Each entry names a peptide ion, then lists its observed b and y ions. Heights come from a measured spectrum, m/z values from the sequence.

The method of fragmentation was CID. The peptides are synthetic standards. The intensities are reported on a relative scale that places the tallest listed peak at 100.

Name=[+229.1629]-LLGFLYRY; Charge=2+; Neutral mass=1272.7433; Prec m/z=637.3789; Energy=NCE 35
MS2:
338.182 / 5% y2
343.254 / 48% b1
409.713 / 2% y6(2+)
456.338 / 36% b2
466.255 / 5% y7(2+)
501.246 / 10% y3
513.360 / 25% b3
546.842 / 98% b7(2+)
614.330 / 29% y4
660.428 / 58% b4
761.398 / 11% y5
773.512 / 100% b5
818.420 / 72% y6
931.504 / 96% y7
936.576 / 45% b6
1092.677 / 1% b7

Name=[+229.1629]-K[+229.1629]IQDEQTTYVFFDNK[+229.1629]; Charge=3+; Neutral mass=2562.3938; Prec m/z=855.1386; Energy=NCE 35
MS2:
294.218 / 1% b1(2+)
350.760 / 2% b2(2+)
376.276 / 10% y1
414.789 / 4% b3(2+)
450.245 / 1% y5(2+)
472.302 / 54% b4(2+)
490.319 / 46% y2
536.824 / 15% b5(2+)
587.428 / 7% b1
600.853 / 22% b6(2+)
605.346 / 37% y3
651.377 / 28% b7(2+)
700.512 / 2% b2
701.901 / 62% b8(2+)
752.414 / 62% y4
783.432 / 73% b9(2+)
810.909 / 3% y11(2+)
828.571 / 4% b3
832.967 / 100% b10(2+)
899.482 / 99% y5
906.501 / 42% b11(2+)
943.598 / 7% b4
980.035 / 24% b12(2+)
998.551 / 42% y6
1037.548 / 47% b13(2+)
1072.640 / 5% b5
1094.570 / 10% b14(2+)
1161.614 / 19% y7
1200.699 / 4% b6
1262.662 / 10% y8
1301.747 / 3% b7
1363.710 / 5% y9
1402.794 / 3% b8
1491.768 / 3% y10
1565.858 / 3% b9
1620.811 / 7% y11
1664.926 / 3% b10

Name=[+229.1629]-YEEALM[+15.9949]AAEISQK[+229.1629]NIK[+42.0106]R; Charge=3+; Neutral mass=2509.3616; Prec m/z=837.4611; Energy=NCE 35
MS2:
345.224 / 8% y2
393.234 / 14% b1
458.309 / 5% y3
465.308 / 3% y5(2+)
522.276 / 21% b2
529.338 / 10% y6(2+)
572.352 / 24% y4
629.396 / 47% y8(2+)
651.319 / 30% b3
693.917 / 11% y9(2+)
722.356 / 49% b4
729.435 / 16% y10(2+)
764.954 / 28% y11(2+)
838.472 / 1% y12(2+)
895.014 / 9% y13(2+)
929.609 / 12% y5
930.532 / 26% y14(2+)
970.016 / 11% b13(2+)
982.475 / 11% b6
995.054 / 20% y15(2+)
1027.037 / 8% b14(2+)
1053.512 / 9% b7
1057.668 / 12% y6
1059.575 / 25% y16(2+)
1083.579 / 22% b15(2+)
1124.550 / 7% b8
1144.700 / 100% y7
1168.632 / 59% b16(2+)
1253.592 / 13% b9
1257.784 / 9% y8
1366.676 / 5% b10
1386.827 / 6% y9
1453.708 / 3% b11
1457.864 / 3% y10
1528.901 / 2% y11

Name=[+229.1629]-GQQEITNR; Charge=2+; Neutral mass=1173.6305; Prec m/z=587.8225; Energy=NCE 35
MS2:
175.119 / 11% y1
287.192 / 10% b1
289.162 / 2% y2
390.210 / 8% y3
415.250 / 15% b2
444.730 / 2% y7(2+)
503.294 / 66% y4
543.309 / 38% b3
632.336 / 10% y5
672.351 / 100% b4
760.395 / 12% y6
785.435 / 50% b5
886.483 / 25% b6
888.453 / 6% y7
1000.526 / 38% b7

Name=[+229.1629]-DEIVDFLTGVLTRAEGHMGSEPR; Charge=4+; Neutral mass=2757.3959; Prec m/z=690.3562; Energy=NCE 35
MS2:
272.172 / 26% y2
273.138 / 3% y5(2+)
401.214 / 2% y3
407.187 / 2% y7(2+)
435.698 / 5% y8(2+)
474.240 / 6% b2
545.268 / 18% y5
566.618 / 5% y16(3+)
587.324 / 19% b3
604.312 / 8% y17(3+)
613.788 / 2% y11(2+)
653.335 / 6% y18(3+)
664.312 / 5% y12(2+)
676.308 / 13% y6
720.854 / 15% y13(2+)
738.719 / 8% b18(3+)
757.726 / 10% b19(3+)
770.388 / 8% y14(2+)
786.737 / 5% b20(3+)
798.899 / 35% y15(2+)
801.419 / 44% b5
844.975 / 2% b13(2+)
849.423 / 100% y16(2+)
870.389 / 3% y8
880.493 / 3% b14(2+)
905.965 / 18% y17(2+)
945.015 / 26% b15(2+)
948.488 / 31% b6
973.525 / 21% b16(2+)
979.499 / 5% y18(2+)
1037.013 / 6% y19(2+)
1042.055 / 6% b17(2+)
1061.572 / 6% b7

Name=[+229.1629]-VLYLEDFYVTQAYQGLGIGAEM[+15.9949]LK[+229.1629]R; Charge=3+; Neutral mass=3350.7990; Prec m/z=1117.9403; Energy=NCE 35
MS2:
442.323 / 14% b2
605.386 / 36% b3
695.408 / 14% y11(2+)
718.470 / 29% b4
759.437 / 7% y12(2+)
840.969 / 7% y13(2+)
847.513 / 43% b5
876.487 / 21% y14(2+)
921.539 / 7% y5
940.517 / 21% y15(2+)
962.540 / 100% b6
991.041 / 57% y16(2+)
992.576 / 14% y6
1040.575 / 29% y17(2+)
1049.598 / 43% y7
1162.682 / 14% y8
1195.641 / 64% y19(2+)
1219.703 / 36% y9
1253.154 / 14% y20(2+)
1272.671 / 36% b8
1317.675 / 36% y21(2+)
1332.787 / 14% y10
1371.740 / 57% b9
1374.217 / 21% y22(2+)
1389.809 / 36% y11
1455.749 / 64% y23(2+)
1472.787 / 14% b10
1512.291 / 71% y24(2+)
1517.867 / 7% y12
1589.351 / 50% b24(2+)
1600.846 / 21% b11
1671.883 / 21% b12
1680.930 / 14% y13

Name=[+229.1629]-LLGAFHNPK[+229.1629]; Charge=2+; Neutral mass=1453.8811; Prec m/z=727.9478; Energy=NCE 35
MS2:
343.254 / 15% b1
376.276 / 21% y1
456.338 / 11% b2
473.328 / 100% y2
491.787 / 2% b7(2+)
513.360 / 10% b3
540.314 / 1% b8(2+)
556.824 / 8% y8(2+)
584.397 / 24% b4
587.371 / 19% y3
731.465 / 7% b5
868.524 / 20% b6
871.499 / 11% y5
942.536 / 5% y6
982.567 / 40% b7
999.557 / 18% y7
1079.620 / 3% b8
1112.641 / 14% y8

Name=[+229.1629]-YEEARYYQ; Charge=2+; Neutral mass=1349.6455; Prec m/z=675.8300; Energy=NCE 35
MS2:
310.140 / 9% y2
315.156 / 3% y4(2+)
393.234 / 12% b1
439.732 / 47% b5(2+)
473.203 / 4% y3
521.264 / 32% b6(2+)
522.276 / 35% b2
602.795 / 77% b7(2+)
629.304 / 7% y4
651.319 / 100% b3
700.341 / 95% y5
722.356 / 13% b4
829.384 / 28% y6
878.457 / 6% b5
958.427 / 27% y7
1041.520 / 2% b6
1204.584 / 5% b7

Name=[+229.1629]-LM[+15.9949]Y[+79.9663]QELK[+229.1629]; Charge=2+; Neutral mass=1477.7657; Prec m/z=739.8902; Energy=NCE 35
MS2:
343.254 / 63% b1
376.276 / 100% y1
489.360 / 97% y2
490.290 / 32% b2
568.767 / 3% y6(2+)
618.402 / 22% y3
746.461 / 14% y4
861.378 / 13% b4
989.491 / 37% y5
990.421 / 64% b5
1103.505 / 58% b6
1136.526 / 31% y6